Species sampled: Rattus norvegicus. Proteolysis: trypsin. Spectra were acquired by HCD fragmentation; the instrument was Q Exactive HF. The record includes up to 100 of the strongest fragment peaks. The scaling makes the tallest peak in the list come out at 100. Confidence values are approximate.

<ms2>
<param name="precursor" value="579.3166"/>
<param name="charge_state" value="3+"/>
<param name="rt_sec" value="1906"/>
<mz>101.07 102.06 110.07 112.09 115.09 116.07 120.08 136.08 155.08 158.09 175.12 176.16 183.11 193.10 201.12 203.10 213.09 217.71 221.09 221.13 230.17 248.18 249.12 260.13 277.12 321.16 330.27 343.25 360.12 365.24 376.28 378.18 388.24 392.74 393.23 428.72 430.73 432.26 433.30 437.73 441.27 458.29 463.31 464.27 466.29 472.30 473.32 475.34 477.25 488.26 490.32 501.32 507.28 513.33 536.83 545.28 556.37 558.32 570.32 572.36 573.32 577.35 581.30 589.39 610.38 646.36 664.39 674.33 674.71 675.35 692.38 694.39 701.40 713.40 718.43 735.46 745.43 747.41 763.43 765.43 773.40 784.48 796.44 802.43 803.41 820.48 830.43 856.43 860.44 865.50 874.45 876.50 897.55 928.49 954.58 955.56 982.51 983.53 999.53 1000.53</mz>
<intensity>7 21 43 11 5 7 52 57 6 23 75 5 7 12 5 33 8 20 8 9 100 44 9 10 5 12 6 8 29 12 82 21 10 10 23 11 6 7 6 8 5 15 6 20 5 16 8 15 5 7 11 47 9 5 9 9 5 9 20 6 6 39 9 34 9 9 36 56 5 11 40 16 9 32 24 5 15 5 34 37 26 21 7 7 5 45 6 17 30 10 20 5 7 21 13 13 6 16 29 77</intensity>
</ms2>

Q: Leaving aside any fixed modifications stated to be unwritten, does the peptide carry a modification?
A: Yes. What should be reported: a TMT 6/10/11-plex tag on the N-terminus, oxidation on M6 and a TMT 6/10/11-plex tag on K12.

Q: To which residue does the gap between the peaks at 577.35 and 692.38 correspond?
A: Gap 115.03: aspartate (D), residue mass 115.03.

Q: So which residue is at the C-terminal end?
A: Lysine, K.

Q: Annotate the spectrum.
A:
230.17	whole tag
376.28	y(1)
501.32	b(3)
692.38	y(4)
577.35	y(3)
713.40	b(5)
860.44	b(6)
675.35	y(4)-NH3
490.32	y(2)
388.24	b(2)
473.32	a(3)
796.44	b(6)-CH4SO
876.50	y(6)

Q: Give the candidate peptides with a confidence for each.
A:
  [TMT6plex]-GTIPDM[Oxidation]IADSNK[TMT6plex], very strong
Apparently also in the isolation window: [TMT6plex]-YALSVGYR (2+), giving y(1) 175.12, b(2) 464.27, y(5) 581.30, b(4) 664.39, y(6) 694.39, y(7) 765.43, b(6) 820.48